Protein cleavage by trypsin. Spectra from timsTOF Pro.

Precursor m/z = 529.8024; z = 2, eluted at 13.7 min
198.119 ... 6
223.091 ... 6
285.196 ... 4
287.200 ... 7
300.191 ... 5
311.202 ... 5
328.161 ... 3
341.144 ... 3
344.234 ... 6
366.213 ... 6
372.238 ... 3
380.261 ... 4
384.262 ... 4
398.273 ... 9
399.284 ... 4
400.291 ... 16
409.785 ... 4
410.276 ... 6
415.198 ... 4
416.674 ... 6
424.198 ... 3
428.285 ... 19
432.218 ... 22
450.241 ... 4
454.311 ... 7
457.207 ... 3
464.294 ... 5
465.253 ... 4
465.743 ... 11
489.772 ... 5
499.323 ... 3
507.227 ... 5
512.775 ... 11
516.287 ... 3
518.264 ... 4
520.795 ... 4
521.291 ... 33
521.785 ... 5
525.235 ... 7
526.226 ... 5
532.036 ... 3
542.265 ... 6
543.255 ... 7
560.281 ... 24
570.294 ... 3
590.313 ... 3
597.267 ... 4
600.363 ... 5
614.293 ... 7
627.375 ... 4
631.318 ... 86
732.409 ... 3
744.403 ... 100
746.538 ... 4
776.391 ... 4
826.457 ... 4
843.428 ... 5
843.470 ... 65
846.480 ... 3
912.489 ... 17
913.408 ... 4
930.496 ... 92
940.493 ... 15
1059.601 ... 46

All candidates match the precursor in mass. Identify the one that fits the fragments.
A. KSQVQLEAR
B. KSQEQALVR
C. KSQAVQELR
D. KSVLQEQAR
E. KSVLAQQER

Candidate E: KSVLAQQER. How many b and y ions match? 2 for A, 2 for B, 2 for C, 5 for D and 9 for E.

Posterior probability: 99%
Fragment annotation:
432.218 → y3
560.281 → y4
631.318 → y5
744.403 → y6
843.470 → y7
930.496 → y8
428.285 → b4
499.323 → b5
627.375 → b6
415.198 → y3-NH3
542.265 → y4-H2O
543.255 → y4-NH3
614.293 → y5-NH3
826.457 → y7-NH3
912.489 → y8-H2O
410.276 → b4-H2O
400.291 → a4
520.795 → p-H2O(2+)
521.291 → p-NH3(2+)
300.191 → internal-SVL
328.161 → internal-AQQ
457.207 → internal-AQQE